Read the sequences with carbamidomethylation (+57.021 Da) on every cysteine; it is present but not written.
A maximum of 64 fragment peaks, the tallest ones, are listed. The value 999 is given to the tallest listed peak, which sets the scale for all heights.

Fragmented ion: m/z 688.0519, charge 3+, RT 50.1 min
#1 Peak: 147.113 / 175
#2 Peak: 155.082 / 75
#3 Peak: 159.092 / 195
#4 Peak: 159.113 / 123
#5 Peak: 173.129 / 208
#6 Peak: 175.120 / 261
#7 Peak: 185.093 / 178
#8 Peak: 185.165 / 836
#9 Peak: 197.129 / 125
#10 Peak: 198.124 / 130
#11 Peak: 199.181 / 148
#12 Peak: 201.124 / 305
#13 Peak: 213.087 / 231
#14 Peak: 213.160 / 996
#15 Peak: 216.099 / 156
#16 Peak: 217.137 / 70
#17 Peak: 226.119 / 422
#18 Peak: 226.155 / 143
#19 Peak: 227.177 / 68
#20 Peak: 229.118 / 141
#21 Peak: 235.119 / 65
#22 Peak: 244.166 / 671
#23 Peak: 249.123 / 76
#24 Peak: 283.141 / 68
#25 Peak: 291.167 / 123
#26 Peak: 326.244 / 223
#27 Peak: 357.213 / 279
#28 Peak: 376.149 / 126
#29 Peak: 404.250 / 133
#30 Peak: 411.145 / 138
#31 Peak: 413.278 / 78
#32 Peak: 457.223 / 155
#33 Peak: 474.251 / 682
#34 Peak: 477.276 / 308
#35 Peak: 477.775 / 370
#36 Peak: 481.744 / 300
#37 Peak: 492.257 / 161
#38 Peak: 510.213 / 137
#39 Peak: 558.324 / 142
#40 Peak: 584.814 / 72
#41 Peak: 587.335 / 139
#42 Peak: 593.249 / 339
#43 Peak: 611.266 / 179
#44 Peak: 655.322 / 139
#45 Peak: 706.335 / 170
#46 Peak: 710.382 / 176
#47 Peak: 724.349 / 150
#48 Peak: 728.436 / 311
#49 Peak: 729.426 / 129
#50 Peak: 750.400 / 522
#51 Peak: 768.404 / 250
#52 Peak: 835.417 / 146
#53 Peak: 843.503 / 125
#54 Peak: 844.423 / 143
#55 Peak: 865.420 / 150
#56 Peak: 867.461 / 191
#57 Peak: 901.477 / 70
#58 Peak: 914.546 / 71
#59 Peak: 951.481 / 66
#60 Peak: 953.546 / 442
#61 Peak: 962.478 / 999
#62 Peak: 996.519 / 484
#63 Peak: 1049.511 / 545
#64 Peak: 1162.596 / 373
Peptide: SPGHLYLVEIPQGLSVQPK [very strong]
Elemental formula: C95H152N24O27
Share of listed intensity explained: 35%
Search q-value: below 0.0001
From protein: E3 ubiquitin-protein ligase RNF213 (Rnf213, E9Q555)
Location: 2052-2070
Stretches of unproven order: S1-P2, G3-L5, V8-E9, P11-Q12, G13-L14, S15-Q17
Peaks accounted for:
147.113  y1
185.093  b2
226.155  y2-H2O
244.166  y2
283.141  internal PQG
357.213  internal GLSV
474.251  b5-H2O
477.276  y9++
477.775  y9++ 13C
492.257  b5
558.324  y5
655.322  b6
728.436  y7
750.400  b7-H2O
768.404  b7
901.477  b17-NH3++
953.546  y9
996.519  b9

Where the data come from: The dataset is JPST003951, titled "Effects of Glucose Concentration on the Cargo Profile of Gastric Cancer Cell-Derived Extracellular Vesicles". Species: Mus musculus. Conditions of this sample: strain: GAN-KP gastric cancer cells; material: extracellular vesicles from conditioned medium. The protein sample was treated with trypsin for digestion. Instrument for these spectra: Q Exactive.